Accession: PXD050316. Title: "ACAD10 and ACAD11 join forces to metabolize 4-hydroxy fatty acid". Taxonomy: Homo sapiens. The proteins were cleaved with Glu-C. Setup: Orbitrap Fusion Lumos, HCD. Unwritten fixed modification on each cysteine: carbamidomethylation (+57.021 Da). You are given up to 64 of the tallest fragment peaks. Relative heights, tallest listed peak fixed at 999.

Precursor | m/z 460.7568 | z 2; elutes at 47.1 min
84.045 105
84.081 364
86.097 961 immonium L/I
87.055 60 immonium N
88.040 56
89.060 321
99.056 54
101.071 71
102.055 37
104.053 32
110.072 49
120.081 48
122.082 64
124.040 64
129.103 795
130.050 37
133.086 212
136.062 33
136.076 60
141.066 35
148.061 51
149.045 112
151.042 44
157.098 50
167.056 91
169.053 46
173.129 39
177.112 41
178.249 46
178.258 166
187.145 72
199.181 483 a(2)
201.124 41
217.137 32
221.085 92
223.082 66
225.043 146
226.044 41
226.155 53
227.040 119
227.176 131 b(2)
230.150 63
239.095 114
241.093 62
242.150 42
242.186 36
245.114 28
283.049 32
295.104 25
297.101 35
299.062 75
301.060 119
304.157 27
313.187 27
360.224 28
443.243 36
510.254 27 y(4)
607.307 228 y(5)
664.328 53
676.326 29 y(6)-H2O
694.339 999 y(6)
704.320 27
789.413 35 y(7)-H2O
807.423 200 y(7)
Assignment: LLSPLNLE + a sodium ion in place of a proton (+21.982 Da) (site open), 0.90
Source protein: Unconventional myosin-Ic (MYO1C, O00159)
Residues: 365-372
Taxon: Homo sapiens
Precursor neutral mass: 919.499 Da